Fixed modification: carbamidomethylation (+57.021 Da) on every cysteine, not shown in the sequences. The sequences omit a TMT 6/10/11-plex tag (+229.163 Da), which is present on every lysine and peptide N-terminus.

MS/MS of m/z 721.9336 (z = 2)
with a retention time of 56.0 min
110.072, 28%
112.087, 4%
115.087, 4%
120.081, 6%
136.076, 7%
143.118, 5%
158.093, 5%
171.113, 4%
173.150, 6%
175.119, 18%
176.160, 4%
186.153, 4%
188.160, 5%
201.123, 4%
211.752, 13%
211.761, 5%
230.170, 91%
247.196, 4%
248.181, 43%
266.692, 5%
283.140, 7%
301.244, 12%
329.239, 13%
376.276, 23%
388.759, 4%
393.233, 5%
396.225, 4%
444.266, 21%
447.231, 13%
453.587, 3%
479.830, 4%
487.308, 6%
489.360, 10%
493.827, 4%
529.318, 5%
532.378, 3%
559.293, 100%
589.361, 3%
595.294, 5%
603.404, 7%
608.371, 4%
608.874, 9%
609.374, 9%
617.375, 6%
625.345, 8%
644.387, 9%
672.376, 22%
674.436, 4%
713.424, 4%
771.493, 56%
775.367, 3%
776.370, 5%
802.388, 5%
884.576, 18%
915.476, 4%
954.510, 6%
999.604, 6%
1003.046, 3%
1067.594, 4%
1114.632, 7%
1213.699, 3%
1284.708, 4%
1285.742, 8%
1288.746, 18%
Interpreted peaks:
tag ion: 230.170
internal PAN: 283.140
a1: 301.244
b1: 329.239
y1: 376.276
internal IPAN: 396.225
b2: 444.266
y2: 489.360
b3: 559.293
y3: 603.404
b4: 672.376
y4: 674.436
prec-NH3 2+: 713.424
y5: 771.493
y6: 884.576
b7: 954.510
y7: 999.604
b8: 1067.594
y8: 1114.632
Proposed sequence: VDDIPANLK
Match confidence: near certain, 99%
Precursor error: -1.4 ppm
Backbone bonds with an ion: 8 of 8
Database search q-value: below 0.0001
Observed mass: 1441.853 Da
Residues whose order the peaks leave open: none

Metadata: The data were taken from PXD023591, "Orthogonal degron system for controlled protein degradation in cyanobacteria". In terms of species, the sample is from Synechococcus elongatus PCC 7942 = FACHB-805. Sample conditions: strain: PCC 7942; method: TMT labelling, nanoLC-MS/MS Q Exactive HF-X, HCD DDA; mixed conditions: uninduced, 2 h induced, 4 h induced degron system (3 replicates each). The proteins had been digested by trypsin.